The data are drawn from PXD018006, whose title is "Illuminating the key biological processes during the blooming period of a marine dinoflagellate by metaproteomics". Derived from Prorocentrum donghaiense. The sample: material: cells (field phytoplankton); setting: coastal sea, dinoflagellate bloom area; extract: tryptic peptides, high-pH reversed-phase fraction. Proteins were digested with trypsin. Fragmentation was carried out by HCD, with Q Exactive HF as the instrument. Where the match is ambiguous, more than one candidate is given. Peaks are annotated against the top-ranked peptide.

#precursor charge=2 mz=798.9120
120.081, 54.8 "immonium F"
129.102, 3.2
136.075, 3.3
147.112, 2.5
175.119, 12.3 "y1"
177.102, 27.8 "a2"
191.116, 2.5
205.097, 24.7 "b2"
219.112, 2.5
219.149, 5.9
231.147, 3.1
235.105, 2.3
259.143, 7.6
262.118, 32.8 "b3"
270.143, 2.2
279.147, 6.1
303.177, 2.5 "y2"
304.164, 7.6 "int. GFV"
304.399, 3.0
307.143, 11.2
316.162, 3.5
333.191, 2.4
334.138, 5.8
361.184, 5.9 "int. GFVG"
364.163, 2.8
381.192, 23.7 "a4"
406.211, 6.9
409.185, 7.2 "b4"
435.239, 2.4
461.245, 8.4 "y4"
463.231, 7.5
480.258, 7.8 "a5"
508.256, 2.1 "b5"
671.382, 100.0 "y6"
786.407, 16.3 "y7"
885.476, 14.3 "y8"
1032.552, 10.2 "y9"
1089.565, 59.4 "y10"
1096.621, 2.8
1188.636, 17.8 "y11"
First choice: GFGFVGFVN(deam)PISAQR 99%
Modifications: deamidation on N9
Precursor mass error: -0.1 ppm
Intensity explained: 83%
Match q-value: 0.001
Precursor neutral mass: 1595.809 Da